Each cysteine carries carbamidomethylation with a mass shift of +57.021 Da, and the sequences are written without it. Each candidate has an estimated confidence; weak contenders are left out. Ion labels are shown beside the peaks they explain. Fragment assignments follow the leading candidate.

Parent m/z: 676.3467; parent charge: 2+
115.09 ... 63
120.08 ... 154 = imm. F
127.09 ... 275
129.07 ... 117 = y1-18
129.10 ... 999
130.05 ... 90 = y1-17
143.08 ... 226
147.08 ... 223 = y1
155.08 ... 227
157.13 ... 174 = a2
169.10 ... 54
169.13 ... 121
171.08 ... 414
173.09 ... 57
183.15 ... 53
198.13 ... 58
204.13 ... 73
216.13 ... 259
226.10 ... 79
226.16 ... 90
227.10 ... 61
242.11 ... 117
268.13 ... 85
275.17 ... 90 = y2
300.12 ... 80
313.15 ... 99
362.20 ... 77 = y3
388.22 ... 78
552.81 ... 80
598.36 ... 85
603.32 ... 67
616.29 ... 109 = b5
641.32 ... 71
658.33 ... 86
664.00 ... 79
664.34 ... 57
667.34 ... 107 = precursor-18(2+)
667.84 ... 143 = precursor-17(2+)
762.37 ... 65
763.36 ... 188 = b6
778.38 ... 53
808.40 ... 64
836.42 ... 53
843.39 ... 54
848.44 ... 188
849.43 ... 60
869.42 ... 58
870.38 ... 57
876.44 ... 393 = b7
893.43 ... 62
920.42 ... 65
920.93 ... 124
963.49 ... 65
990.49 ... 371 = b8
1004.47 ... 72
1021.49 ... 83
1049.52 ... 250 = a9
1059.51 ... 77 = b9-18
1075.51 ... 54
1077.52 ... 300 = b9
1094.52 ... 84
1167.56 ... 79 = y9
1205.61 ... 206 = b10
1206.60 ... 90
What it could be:
1. AICRDFLNSKQ (prob. 0.99)
Modifications: only the fixed ones; Molecular formula: C57H94N18O18S; Monoisotopic mass: 1350.6714 Da; Bond coverage: 7 of 10; Source protein: Cochlin (COCH, A0A6J0T9C0); Position in protein: 537-547; Taxon: Pogona vitticeps; Order not shown by the fragments: A1-I2, C3-D5

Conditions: Organisms in this study: Anolis carolinensis and Pogona vitticeps. Digest: trypsin. Spectra from Orbitrap Exploris 480, fragmentation method HCD.